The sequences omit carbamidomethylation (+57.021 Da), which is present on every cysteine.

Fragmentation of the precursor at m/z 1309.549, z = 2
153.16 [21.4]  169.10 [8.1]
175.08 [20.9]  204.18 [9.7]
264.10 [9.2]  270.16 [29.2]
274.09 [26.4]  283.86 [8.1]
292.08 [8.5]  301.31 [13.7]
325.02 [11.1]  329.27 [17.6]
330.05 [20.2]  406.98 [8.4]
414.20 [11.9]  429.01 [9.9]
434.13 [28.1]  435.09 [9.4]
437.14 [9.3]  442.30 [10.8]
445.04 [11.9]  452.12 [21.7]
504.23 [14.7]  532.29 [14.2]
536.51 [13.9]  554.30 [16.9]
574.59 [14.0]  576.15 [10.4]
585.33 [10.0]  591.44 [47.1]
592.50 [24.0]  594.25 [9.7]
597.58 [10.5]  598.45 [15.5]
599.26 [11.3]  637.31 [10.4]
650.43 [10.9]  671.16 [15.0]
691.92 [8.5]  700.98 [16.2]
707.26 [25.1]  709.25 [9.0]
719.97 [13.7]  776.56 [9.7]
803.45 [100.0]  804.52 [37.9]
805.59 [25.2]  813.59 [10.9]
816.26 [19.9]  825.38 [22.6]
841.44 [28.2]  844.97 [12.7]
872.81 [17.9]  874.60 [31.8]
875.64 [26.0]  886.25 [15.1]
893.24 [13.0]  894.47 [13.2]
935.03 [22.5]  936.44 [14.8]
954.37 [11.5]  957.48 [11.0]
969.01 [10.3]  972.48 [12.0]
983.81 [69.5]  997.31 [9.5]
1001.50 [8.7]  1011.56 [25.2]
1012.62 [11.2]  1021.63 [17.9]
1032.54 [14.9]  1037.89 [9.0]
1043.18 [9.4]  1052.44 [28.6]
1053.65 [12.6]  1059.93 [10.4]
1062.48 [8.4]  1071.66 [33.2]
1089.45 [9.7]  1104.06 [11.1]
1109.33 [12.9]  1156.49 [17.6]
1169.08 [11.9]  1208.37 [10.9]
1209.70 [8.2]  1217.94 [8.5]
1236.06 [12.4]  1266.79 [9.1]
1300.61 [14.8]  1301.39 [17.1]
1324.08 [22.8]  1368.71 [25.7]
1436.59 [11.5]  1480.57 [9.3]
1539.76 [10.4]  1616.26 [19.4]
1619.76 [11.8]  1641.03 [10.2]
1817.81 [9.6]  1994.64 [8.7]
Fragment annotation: 175.08 = y(1), 504.23 = y(4), 591.44 = y(5), 803.45 = y(7), 874.60 = y(8), 1021.63 = y(9), 292.08 = b(2), 452.12 = b(3), 1001.50 = b(8), 434.13 = b(3)-H2O, 707.26 = b(6)-H2O, 1071.66 = b(9)-NH3, 264.10 = a(2), 274.09 = y(2) or b(2)-H2O, 1300.61 = p-H2O++, 592.50 = y(5) M+1, 804.52 = y(7) M+1
Plausible peptides:
1. QYCTGDYLSYCGEFAPDSTEVR - good, 90%
Modifications: only the fixed ones
Molecular formula: C112H160N28O41S2
Calculated mass: 2617.0737 Da
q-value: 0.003
Order not fixed by the main ion series: Q1-Y2, T4-L8, S9-E13, P16-D17, T19-V21

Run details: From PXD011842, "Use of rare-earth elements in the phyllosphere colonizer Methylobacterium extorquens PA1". The specimen is from Methylorubrum extorquens PA1. The sample: strain: PA1; material: bacterial cells. Proteins were cut into peptides with trypsin. The fragmentation method was HCD, and the measurements were made on Orbitrap Fusion. Fragment masses are of low resolution, good to about 0.5 m/z.